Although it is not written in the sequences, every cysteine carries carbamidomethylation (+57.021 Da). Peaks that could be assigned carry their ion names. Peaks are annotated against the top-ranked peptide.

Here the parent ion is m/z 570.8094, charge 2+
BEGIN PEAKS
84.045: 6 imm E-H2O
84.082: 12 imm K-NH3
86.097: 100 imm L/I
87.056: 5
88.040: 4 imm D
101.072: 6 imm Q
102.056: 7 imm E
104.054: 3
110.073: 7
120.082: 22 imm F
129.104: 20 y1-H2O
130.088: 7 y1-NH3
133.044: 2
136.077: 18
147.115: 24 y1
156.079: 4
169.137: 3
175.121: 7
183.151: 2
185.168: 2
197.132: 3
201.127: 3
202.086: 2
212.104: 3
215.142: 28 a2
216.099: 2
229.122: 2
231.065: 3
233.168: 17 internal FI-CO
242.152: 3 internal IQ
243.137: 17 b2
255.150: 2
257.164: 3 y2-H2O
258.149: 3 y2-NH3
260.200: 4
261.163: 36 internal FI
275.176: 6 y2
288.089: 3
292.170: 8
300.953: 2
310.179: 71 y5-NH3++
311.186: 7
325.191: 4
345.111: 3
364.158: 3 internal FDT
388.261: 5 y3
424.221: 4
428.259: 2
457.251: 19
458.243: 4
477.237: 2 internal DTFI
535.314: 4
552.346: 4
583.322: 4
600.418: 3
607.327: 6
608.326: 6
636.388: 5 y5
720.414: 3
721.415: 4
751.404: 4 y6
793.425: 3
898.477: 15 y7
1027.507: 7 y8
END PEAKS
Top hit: IEFDTFIQK (confidence 0.99)
Molecular formula: C54H81N11O16
Precursor mass error: +15.7 ppm
Share of listed intensity explained: 72%
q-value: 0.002
Taxon: Homo sapiens
Residues the ladder does not order: T5-F6

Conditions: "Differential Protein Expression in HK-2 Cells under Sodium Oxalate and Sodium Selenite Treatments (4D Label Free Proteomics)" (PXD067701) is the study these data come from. Source species: Homo sapiens. Conditions of this sample: strain: HK-2; material: cells; treatment: sodium oxalate. The protein sample was treated with trypsin for digestion. Tandem mass spectra were obtained on Q Exactive by means of HCD fragmentation.